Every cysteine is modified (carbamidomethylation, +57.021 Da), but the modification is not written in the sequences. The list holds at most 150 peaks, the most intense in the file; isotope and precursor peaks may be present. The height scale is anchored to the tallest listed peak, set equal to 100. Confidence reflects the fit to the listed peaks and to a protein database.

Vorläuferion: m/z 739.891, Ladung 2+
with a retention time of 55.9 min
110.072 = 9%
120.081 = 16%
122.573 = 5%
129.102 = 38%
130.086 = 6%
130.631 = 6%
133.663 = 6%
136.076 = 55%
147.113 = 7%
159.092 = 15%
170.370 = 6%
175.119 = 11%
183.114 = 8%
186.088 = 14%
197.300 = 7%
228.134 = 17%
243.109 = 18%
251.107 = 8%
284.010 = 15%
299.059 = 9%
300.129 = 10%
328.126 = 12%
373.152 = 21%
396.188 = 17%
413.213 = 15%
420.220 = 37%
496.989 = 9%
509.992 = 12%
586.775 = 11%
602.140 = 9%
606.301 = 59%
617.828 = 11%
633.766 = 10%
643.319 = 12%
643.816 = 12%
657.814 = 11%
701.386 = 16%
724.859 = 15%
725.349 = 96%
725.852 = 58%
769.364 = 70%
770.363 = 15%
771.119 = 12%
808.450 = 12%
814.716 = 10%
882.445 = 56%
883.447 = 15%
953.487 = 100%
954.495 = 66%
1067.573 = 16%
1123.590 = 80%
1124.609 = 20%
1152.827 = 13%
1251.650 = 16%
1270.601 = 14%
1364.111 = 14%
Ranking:
#1 INQGLALYWGTSR | secure, 99%
Calculated monoisotopic mass: 1477.7678 Da | Bond coverage: 9 of 12 | Protein: Voltage-gated potassium channel subunit beta-3 (KCNAB3, O43448) | Location: 218-230 | Species: Homo sapiens | Precursor neutral mass: 1477.767 Da | Stretches of unproven order: I1-N2, G10-S12
Ion assignments: y(8) = 953.49, y(10) = 1123.59, y(6) = 769.36, y(8)+i = 954.50, y(5) = 606.30, y(7) = 882.45, imm. Y = 136.08, y(4) = 420.22, int. NQ = 243.11, b(2) = 228.13, b(4)-NH3 = 396.19, y(11) = 1251.65, imm. W = 159.09, b(4) = 413.21, y(7)+i = 883.45, y(6)+i = 770.36, int. QG = 186.09, y(1) = 175.12, int. NQG = 300.13

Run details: The origin of the sample is Homo sapiens. Fragmentation used: HCD.